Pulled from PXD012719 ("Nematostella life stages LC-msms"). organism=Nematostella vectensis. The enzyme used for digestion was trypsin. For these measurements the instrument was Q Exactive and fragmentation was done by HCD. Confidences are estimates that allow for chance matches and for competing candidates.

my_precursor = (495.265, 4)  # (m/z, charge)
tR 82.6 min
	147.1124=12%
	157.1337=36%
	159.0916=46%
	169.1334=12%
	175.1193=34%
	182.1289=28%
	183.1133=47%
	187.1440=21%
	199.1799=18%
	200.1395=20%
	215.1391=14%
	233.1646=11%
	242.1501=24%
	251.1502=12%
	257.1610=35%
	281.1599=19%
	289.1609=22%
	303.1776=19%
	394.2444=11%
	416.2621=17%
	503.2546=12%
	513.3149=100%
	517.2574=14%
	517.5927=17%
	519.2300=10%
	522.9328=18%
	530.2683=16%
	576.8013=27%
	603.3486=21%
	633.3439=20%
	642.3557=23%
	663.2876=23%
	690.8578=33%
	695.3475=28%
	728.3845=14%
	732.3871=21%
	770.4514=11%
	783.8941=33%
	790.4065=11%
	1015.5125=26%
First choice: QVAIWDIHNMKEPLQR
Confidence in the match: 99%
PTMs: none; Chemical formula: C88H140N26O24S; Share of listed intensity explained: 58%; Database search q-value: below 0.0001; From protein: Coronin (NEMVEDRAFT_v1g157985, A7RFP3); Residues: 240-255; Taxon: Nematostella vectensis; Neutral mass: 1977.031 Da
Labelled peaks:
  513.3149 y4
  159.0916 immonium W
  257.1610 y4++
  175.1193 y1
  783.8941 y12++
  690.8578 y11++
  695.3475 b6-H2O
  576.8013 y9++
  242.1501 internal LQ
  642.3557 y5
  200.1395 a2
  633.3439 y10++
  303.1776 y2
  281.1599 b3-H2O
  522.9328 y12+++
  416.2621 y3
  530.2683 b9-H2O++
  251.1502 internal IH
  394.2444 b4-H2O
  770.4514 y6